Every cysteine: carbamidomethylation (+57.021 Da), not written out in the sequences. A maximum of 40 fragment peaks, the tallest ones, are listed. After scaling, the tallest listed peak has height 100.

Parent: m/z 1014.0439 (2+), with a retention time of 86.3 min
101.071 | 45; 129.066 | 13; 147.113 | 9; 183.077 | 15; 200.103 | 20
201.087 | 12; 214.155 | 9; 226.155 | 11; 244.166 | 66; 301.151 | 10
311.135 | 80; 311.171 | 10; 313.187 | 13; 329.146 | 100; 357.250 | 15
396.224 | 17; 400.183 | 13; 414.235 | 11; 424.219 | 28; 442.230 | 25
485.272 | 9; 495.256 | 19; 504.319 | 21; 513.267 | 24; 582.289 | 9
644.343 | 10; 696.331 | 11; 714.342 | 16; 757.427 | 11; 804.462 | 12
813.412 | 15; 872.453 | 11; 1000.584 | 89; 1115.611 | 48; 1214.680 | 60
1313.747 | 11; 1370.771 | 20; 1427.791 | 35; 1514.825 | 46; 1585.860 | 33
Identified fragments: 147.113 y1 +K, 244.166 y2 +P, 357.250 y3 +L, 504.319 y4 +F, 804.462 y7 +NSV, 1000.584 y9 +PV, 1115.611 y10 +D, 1214.680 y11 +V, 1313.747 y12 +V, 1370.771 y13 +G, 1427.791 y14 +G, 1514.825 y15 +S, 1585.860 y16 +A, 201.087 b2 +EA, 329.146 b3 +Q, 442.230 b4 +I, 513.267 b5 +A, 714.342 b8 +SGG, 813.412 b9 +V, 226.155 y2-H2O, 183.077 b2-H2O, 311.135 b3-H2O, 424.219 b4-H2O, 495.256 b5-H2O, 582.289 b6-H2O, 696.331 b8-H2O, 301.151 a3, 414.235 a4, 485.272 a5, 200.103 int. AQ, 311.171 int. PVN, 313.187 int. AQI, 644.343 int. PVNSVF, 101.071 Imm-Q
Proposed peptide: EAQIASGGVVDPVNSVFLPK (confidence 0.99)
Mods: none
Molecular formula: C91H147N23O29
Calculated mass: 2026.0735 Da
Error: -0.1 ppm
Share of listed intensity explained: 93%
Source protein: Desmoplakin (DSP, P15924)
Residues: 2126-2145
Species: Homo sapiens
Measured neutral mass: 2026.073 Da

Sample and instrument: Organism of origin: Homo sapiens. Sample conditions: material: saliva; clinical group: healthy; fraction: 1. The technique used to fragment the peptides was HCD.